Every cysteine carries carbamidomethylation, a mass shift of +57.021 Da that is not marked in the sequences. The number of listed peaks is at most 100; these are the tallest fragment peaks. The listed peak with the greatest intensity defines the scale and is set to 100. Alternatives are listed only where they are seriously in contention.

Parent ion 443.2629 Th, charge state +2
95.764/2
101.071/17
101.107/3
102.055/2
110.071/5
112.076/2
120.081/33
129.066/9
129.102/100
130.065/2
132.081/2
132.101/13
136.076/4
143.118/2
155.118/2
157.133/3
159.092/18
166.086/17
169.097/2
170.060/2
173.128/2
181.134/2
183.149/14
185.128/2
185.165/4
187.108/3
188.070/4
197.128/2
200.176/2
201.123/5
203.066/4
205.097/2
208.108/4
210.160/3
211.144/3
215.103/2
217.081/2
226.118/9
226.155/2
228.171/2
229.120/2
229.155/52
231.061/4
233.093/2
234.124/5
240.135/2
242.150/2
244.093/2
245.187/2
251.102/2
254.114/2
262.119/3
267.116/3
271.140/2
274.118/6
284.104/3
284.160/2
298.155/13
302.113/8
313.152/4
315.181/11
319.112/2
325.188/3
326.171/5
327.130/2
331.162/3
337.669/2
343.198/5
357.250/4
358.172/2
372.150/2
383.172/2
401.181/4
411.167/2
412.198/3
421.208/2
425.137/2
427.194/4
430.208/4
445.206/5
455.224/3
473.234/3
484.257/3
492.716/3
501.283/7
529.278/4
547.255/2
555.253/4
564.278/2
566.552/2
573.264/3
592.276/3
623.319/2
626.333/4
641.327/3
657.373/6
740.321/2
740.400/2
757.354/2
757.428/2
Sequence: KVDWKPL
Conf.: 0.99
Alternatives: n/a
PTMs: none
Elemental formula: C43H68N10O10
Theoretical neutral mass: 884.5120 Da
Matched intensity: 26%
Cleavages seen: 6 of 6
Precursor neutral mass: 884.511 Da
Specificity: one end was not made by the enzyme
Peak labels:
* 101.107 = a1
* 132.101 = y1
* 159.092 = imm. W
* 200.176 = a2
* 210.160 = b2-H2O
* 211.144 = b2-NH3
* 228.171 = b2
* 229.155 = y2
* 325.188 = b3-H2O
* 326.171 = b3-NH3
* 343.198 = b3
* 357.250 = y3
* 401.181 = internal-VDW
* 430.208 = internal-DWK
* 501.283 = a4
* 529.278 = b4
* 641.327 = y5-NH3
* 657.373 = b5
* 740.400 = y6-NH3
* 757.428 = y6

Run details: organism=Caenorhabditis elegans. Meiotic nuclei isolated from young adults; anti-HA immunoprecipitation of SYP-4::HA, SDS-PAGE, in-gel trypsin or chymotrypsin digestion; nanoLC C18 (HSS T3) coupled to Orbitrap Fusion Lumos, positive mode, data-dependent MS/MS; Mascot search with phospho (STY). Experimental condition: strain: syp-4::ha(ie29); gfp::cosa-1(meIs8); genotype: HA-tagged SYP-4, GFP-tagged COSA-1; material: meiotic nuclei from germline; time: young adult (48 hours after L1); medium: peptone-enriched nematode growth medium with E. coli OP50; treatment: bait: anti-HA antibody (SYP-4::HA); extract: anti-HA immunoprecipitation, in-gel digestion. Digested with chymotrypsin.